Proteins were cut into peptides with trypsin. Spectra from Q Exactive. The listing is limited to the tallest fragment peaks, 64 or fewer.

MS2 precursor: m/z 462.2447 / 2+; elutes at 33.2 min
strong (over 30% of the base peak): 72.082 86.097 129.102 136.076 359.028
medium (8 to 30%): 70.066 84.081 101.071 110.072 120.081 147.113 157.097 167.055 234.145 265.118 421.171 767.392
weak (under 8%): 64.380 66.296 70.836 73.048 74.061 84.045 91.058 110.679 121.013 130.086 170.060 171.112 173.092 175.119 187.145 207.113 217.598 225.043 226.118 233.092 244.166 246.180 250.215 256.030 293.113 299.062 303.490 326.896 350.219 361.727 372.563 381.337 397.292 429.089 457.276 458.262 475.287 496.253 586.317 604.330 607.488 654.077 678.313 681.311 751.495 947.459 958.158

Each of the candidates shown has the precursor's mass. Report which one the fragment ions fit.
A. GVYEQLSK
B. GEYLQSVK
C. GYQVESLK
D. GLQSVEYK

GVYEQLSK, option A. b and y ions matched: 6 for A, 3 for B, 1 for C and 2 for D.

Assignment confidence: 0.99
Fragment annotation:
  72.082 imm V
  84.045 imm E-H2O
  84.081 imm K-NH3
  86.097 imm L/I
  101.071 imm Q
  129.102 a2
  130.086 y1-NH3
  136.076 imm Y
  147.113 y1
  157.097 b2
  234.145 y2
  265.118 int. YE-CO
  293.113 int. YE
  421.171 int. YEQ
  457.276 y4-H2O
  458.262 y4-NH3
  475.287 y4
  586.317 y5-H2O
  604.330 y5
  767.392 y6